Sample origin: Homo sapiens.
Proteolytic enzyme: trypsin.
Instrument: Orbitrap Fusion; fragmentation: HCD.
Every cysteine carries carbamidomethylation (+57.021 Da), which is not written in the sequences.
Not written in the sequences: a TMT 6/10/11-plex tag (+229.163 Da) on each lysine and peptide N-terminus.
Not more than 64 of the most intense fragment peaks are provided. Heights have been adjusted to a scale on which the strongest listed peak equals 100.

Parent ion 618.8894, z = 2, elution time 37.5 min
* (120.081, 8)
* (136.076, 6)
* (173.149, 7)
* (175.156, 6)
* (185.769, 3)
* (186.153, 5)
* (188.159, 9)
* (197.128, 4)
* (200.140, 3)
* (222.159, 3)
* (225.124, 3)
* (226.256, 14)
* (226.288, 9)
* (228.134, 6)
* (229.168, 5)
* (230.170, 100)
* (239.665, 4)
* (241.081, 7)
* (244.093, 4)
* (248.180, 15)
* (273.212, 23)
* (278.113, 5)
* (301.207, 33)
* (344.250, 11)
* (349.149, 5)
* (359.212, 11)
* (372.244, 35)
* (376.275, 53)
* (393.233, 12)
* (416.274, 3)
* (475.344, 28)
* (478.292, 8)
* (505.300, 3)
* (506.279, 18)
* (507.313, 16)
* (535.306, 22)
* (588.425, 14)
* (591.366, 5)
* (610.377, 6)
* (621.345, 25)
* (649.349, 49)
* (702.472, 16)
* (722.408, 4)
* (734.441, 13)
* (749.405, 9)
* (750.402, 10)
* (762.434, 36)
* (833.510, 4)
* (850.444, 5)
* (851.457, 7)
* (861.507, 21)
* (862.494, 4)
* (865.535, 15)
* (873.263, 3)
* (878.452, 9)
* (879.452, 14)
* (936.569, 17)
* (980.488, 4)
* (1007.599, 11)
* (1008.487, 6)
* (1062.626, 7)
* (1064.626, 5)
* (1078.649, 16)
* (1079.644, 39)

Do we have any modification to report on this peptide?
No, there is none to report.

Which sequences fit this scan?
#1 AAYNLVK (99%)

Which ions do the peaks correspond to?
136.076 = imm(Y) | 200.140 = internal NL-CO | 228.134 = internal NL | 230.170 = intact tag | 273.212 = a1 | 278.113 = internal YN | 301.207 = b1 | 344.250 = a2 | 349.149 = internal AYN | 372.244 = b2 | 376.275 = y1 | 475.344 = y2 | 507.313 = a3 | 535.306 = b3 | 588.425 = y3 | 610.377 = parent-NH3++ | 649.349 = b4 | 702.472 = y4 | 734.441 = a5 | 762.434 = b5 | 833.510 = a6 | 861.507 = b6 | 865.535 = y5 | 936.569 = y6

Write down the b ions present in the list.
b1, b2, b3, b4, b5 and b6.